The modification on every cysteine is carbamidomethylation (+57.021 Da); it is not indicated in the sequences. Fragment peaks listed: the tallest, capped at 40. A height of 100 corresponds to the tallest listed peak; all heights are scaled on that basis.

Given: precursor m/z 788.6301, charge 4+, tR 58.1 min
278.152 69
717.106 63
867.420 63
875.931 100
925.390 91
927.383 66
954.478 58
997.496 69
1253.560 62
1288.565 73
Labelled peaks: 278.152 is y2, 925.390 is y8, 1253.560 is y11, 875.931 is y16++, 1288.565 is b11, 867.420 is y16-NH3++
Assignment: LTNNNDEETKELPLSSLAEKTNSESEMK 60% or other 40%

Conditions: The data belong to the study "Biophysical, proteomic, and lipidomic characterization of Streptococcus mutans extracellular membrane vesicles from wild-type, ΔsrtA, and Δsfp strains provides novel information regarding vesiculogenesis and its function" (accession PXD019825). The sample was prepared from Streptococcus mutans serotype C. Sample conditions: material: cytoplasmic membrane; medium: Terleckyj defined medium; genotype: sfp deletion. For digestion, trypsin was used. Instrument of acquisition: Q Exactive HF.